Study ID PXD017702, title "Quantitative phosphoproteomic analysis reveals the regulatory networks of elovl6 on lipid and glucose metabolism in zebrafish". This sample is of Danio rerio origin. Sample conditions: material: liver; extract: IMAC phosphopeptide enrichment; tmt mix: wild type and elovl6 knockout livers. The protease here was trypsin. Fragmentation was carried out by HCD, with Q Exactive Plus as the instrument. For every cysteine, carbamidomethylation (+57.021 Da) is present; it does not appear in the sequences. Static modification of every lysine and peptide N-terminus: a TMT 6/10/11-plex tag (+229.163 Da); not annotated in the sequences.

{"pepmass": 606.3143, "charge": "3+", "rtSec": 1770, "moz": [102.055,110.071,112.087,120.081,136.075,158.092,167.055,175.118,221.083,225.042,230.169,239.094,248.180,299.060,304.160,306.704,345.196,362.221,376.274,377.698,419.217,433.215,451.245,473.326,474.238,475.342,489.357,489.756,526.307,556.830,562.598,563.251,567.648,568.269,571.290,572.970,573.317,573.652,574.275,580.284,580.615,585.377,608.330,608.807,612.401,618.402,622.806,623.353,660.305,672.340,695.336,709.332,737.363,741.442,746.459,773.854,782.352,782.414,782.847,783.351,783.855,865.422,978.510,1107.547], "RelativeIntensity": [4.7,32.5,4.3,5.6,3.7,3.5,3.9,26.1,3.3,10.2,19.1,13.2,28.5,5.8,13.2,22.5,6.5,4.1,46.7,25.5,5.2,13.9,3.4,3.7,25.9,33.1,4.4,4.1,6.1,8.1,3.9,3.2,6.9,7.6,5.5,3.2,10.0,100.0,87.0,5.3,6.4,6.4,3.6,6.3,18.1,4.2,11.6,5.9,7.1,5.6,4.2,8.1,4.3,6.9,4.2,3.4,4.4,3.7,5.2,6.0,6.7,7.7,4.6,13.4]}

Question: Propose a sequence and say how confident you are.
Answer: DEPPS[+79.9663]QLEHVK
Conf.: 0.99
Also possible: none in contention

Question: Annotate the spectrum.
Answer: 102.06 is E immonium, 110.07 is H immonium, 230.17 is cleaved tag, 306.70 is y3++, 345.20 is b1, 362.22 is y4-H2O++, 376.27 is y1, 474.24 is b2, 475.34 is y2, 526.31 is y7-H3PO4++, 571.29 is b3, 573.65 is prec-H3PO4+++, 612.40 is y3, 622.81 is b9-H3PO4++, 623.35 is y9-H3PO4++, 672.34 is y9++, 737.36 is b5-H3PO4, 741.44 is y4, 865.42 is b6-H3PO4, 978.51 is b7-H3PO4, 1107.55 is b8-H3PO4

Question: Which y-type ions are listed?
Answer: y1, y2, y3, y4 and y9.

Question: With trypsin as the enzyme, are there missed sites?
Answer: No missed cleavages.